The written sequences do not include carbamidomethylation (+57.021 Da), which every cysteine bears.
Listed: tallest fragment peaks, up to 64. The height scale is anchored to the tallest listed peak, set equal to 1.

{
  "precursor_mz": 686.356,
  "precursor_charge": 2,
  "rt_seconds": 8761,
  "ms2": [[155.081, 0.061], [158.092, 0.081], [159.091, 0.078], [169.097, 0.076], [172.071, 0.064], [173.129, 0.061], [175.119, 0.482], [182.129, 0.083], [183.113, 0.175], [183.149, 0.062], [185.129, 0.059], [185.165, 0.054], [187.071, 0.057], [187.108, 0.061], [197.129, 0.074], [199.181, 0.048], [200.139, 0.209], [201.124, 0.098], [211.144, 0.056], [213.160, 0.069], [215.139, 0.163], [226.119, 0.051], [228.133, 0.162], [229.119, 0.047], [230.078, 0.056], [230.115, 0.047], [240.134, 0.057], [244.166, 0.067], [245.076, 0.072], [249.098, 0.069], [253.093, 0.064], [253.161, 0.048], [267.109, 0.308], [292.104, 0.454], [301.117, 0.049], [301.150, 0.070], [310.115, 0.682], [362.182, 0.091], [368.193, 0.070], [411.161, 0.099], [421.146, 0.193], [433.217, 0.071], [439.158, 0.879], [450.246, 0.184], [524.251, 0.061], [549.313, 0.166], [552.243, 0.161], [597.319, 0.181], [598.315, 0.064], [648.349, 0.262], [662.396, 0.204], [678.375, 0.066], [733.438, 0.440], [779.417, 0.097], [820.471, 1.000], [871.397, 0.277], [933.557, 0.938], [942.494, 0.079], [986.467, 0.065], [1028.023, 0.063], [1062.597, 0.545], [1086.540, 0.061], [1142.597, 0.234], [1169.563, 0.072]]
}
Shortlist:
* GDHELSALVAGFR [0.99]
Chemical formula: C60H94N18O19; Backbone bonds with an ion: 8 of 12; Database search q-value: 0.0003; Stretches of unproven order: G1-H3, A10-F12
Interpreted peaks:
158.092 → y1-NH3
173.129 → LS-CO internal
175.119 → y1
183.113 → LS-H2O internal
185.129 → AL internal
185.165 → LV-CO internal
201.124 → LS internal
213.160 → LV internal
228.133 → VAG internal
249.098 → HE-H2O internal
253.093 → DH internal
267.109 → HE internal
292.104 → b3-H2O
310.115 → b3
362.182 → y3-NH3
411.161 → a4
421.146 → b4-H2O
433.217 → y4-NH3
439.158 → b4
450.246 → y4
524.251 → a5
549.313 → y5
552.243 → b5
662.396 → y6
733.438 → y7
820.471 → y8
933.557 → y9
1062.597 → y10

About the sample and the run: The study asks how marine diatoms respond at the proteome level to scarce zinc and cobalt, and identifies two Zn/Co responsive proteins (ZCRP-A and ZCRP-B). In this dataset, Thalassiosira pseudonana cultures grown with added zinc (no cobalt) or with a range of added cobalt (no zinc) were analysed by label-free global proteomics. Conditions of this sample: organism: Thalassiosira pseudonana; strain: CCMP1335; material: whole cells; treatment: cobalt added (no zinc); time: log phase; medium: EDTA-buffered trace metal seawater medium. enzyme=trypsin. The mass spectrometer was Q Exactive.